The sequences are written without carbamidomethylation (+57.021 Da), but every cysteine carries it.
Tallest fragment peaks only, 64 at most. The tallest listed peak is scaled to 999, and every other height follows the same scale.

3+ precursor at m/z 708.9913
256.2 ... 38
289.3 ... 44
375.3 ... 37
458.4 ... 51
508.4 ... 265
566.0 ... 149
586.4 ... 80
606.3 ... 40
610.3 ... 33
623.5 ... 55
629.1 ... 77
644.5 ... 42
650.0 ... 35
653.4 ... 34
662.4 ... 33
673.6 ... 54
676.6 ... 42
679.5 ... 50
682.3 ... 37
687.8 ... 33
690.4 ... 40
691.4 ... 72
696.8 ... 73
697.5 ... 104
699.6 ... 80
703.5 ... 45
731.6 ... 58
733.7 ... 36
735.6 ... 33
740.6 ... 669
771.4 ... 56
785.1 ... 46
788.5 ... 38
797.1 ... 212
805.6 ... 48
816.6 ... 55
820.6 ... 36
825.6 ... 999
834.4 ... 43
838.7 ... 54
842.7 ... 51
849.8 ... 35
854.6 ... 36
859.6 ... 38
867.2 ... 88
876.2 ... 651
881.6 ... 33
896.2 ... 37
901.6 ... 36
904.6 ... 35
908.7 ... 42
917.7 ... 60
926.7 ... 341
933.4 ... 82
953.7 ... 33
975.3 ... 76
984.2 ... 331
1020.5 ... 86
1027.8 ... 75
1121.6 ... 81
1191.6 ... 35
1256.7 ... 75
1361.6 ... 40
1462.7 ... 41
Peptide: ASDTTGISFDDCRIPAENR
Chance of being right: 99%
Formula: C86H137N27O34S; Calculated mass: 2123.9542 Da; Precursor error: -1.0 ppm; Share of listed intensity explained: 64%; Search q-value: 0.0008; Residues the ladder does not order: A1-S2, C12-R13, P15-A16, N18-R19
Fragment annotation:
256.2 ... 38 <b(3)-H2O>
289.3 ... 44 <y(2)>
375.3 ... 37 <b(4)>
458.4 ... 51 <?>
508.4 ... 265 <y(8)^2+>
566.0 ... 149 <y(9)^2+>
586.4 ... 80 <y(5)>
606.3 ... 40 <?>
610.3 ... 33 <?>
623.5 ... 55 <y(10)^2+>
629.1 ... 77 <?>
644.5 ... 42 <?>
650.0 ... 35 <?>
653.4 ... 34 <?>
662.4 ... 33 <?>
673.6 ... 54 <?>
676.6 ... 42 <?>
679.5 ... 50 <?>
682.3 ... 37 <?>
687.8 ... 33 <?>
690.4 ... 40 <?>
691.4 ... 72 <?>
696.8 ... 73 <y(11)^2+>
697.5 ... 104 <?>
699.6 ... 80 <y(6)>
703.5 ... 45 <?>
731.6 ... 58 <?>
733.7 ... 36 <?>
735.6 ... 33 <?>
740.6 ... 669 <y(12)^2+>
771.4 ... 56 <?>
785.1 ... 46 <?>
788.5 ... 38 <?>
797.1 ... 212 <y(13)^2+>
805.6 ... 48 <?>
816.6 ... 55 <?>
820.6 ... 36 <?>
825.6 ... 999 <y(14)^2+>
834.4 ... 43 <?>
838.7 ... 54 <?>
842.7 ... 51 <?>
849.8 ... 35 <?>
854.6 ... 36 <b(16)^2+>
859.6 ... 38 <?>
867.2 ... 88 <y(15)-H2O^2+ or y(15)-NH3^2+>
876.2 ... 651 <y(15)^2+>
881.6 ... 33 <?>
896.2 ... 37 <?>
901.6 ... 36 <?>
904.6 ... 35 <?>
908.7 ... 42 <?>
917.7 ... 60 <?>
926.7 ... 341 <y(16)^2+>
933.4 ... 82 <?>
953.7 ... 33 <?>
975.3 ... 76 <?>
984.2 ... 331 <y(17)^2+>
1020.5 ... 86 <?>
1027.8 ... 75 <?>
1121.6 ... 81 <?>
1191.6 ... 35 <?>
1256.7 ... 75 <?>
1361.6 ... 40 <?>
1462.7 ... 41 <?>

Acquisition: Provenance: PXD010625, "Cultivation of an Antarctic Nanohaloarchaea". The sample: run type: fraction series; organism: Candidatus Nanohaloarchaeum antarcticus with Halorubrum lacusprofundi (enrichment co-culture); material: cells (whole cell protein extract); extract: SDS-PAGE gel slice, in-gel trypsin digest; fraction: gel slice below 52 kDa. Digested with trypsin. For these measurements the instrument was Orbitrap Fusion Lumos. Expect fragment mass errors of up to 0.5 m/z.